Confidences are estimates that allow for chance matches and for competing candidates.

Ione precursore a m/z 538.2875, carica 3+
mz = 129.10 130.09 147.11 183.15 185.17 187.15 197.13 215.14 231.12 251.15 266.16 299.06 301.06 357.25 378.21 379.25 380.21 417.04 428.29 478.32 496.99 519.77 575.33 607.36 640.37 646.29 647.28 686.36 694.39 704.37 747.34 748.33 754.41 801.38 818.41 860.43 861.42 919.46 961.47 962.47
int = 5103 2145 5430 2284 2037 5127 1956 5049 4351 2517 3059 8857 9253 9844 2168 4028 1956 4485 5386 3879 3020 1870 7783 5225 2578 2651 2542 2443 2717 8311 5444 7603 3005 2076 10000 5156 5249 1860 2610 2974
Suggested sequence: KHLVESTNEM[+15.9949]APLK (prob. 0.99)
Elemental formula: C69H117N19O23S
Theoretical neutral mass: 1611.8290 Da
Precursor error: +7.2 ppm
Protein match: UDP-glucose:glycoprotein glucosyltransferase 1 (UGGT1, Q9NYU2)
Residues: 306-319
Observed mass: 1611.841 Da
Fragment ions: 818.41: y7, 357.25: y3, 704.37: y6, 575.33: y5, 147.11: y1, 428.29: y4, 607.36: b5, 129.10: y1-H2O, 379.25: b3, 478.32: b4, 266.16: b2, 754.41: y7-CH4SO, 694.39: b6, 640.37: y6-CH4SO, 251.15: internal HL, 686.36: y6-H2O, 130.09: y1-NH3, 801.38: y7-NH3, 519.77: b9²⁺, 919.46: y8

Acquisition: The biological source of the sample is Homo sapiens. Proteins were cut into peptides with trypsin. For these spectra the fragmentation method was HCD.